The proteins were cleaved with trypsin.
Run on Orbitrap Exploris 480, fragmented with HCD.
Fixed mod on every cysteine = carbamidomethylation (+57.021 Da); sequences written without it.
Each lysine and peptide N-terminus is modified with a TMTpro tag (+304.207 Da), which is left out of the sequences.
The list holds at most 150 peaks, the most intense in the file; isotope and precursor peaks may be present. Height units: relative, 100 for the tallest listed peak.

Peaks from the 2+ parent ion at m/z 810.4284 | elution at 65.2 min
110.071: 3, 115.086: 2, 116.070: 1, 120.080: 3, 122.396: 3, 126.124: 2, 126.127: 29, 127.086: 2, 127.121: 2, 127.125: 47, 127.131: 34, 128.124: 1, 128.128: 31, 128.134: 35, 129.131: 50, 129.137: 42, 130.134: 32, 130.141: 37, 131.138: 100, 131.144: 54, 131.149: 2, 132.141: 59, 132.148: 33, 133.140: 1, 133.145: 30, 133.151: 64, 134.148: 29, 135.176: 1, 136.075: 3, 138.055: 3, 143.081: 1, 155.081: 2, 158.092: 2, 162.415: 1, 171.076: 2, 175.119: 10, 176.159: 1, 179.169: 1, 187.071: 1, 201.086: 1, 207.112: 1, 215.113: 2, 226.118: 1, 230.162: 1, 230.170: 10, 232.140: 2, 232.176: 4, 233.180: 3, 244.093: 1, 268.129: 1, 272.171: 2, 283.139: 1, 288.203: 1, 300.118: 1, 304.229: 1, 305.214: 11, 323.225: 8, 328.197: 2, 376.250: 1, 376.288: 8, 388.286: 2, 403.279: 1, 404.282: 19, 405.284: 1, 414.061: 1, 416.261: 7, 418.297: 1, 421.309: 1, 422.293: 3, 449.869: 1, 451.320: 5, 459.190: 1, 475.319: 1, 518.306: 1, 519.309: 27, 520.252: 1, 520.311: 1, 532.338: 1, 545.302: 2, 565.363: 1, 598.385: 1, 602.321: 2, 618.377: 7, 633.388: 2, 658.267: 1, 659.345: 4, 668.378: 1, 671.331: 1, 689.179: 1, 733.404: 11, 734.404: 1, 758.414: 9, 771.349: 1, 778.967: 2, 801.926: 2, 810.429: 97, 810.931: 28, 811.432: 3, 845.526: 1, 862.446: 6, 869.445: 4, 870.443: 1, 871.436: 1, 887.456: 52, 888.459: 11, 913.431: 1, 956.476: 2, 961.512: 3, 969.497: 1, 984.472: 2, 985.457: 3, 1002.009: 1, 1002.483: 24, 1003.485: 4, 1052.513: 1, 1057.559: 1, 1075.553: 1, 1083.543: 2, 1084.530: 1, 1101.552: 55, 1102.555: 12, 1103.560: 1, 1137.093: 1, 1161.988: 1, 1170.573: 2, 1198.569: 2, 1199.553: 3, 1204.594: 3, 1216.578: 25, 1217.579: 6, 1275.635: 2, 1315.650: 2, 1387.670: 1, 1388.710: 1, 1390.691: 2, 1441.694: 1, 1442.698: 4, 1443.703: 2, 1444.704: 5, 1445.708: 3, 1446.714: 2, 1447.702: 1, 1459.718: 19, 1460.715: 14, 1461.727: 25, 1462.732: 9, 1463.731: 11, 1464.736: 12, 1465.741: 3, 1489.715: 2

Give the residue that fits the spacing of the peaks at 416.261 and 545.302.
Gap: 129.041 | Match: glutamate (E) | Residue mass: 129.043

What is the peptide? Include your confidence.
VN(+0.98)VDEVGGEALGR - high, 99%

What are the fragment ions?
ion	m/z
tag reporter	131.138
precursor²⁺	810.429
tag reporter	133.151
tag reporter	132.141
y(11)	1101.552
tag reporter	131.144
y(9)	887.456
tag reporter	129.131
tag reporter	127.125
tag reporter	129.137
tag reporter	130.141
tag reporter	128.134
tag reporter	127.131
tag reporter	132.148
tag reporter	130.134
tag reporter	128.128
tag reporter	133.145
tag reporter	134.148
tag reporter	126.127
precursor²⁺+i	810.931
b(2)	519.309
y(12)	1216.578
y(10)	1002.483
b(1)	404.282
y(11)+i	1102.555
b(4)	733.404
y(9)+i	888.459
intact tag	305.214
y(1)	175.119
y(8)	758.414
a(1)	376.288
b(3)	618.377
y(4)	416.261
b(5)	862.446
y(12)+i	1217.579
y(9)-H2O	869.445
y(10)+i	1003.485
y(7)	659.345
b(9)	1204.594
y(10)-NH3	985.457
y(12)-NH3	1199.553
precursor²⁺+2i	811.432
b(6)	961.512
y(2)-NH3	215.113
y(1)-NH3	158.092
y(10)-H2O	984.472
y(2)	232.140
b(10)	1275.635
y(12)-H2O	1198.569
y(11)-H2O	1083.543
y(6)	602.321
y(5)	545.302
y(3)-NH3	328.197
tag reporter	126.124
tag reporter	131.149
tag reporter	127.121
b(2)+i	520.311
y(9)-H2O+i	870.443
b(8)	1075.553
internal-GE	187.071
b(11)	1388.710
tag reporter	133.140
y(11)+2i	1103.560
tag reporter	128.124
y(11)-NH3	1084.530
internal-GGE	244.093
b(4)+i	734.404
internal-EA	201.086
b(1)+i	405.284

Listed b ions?
b1, b2, b3, b4, b5, b6, b8, b9, b10 and b11.

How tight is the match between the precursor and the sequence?
m/z calculated: 810.4316. Resulting error: -4.0 ppm.

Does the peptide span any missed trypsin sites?
None present.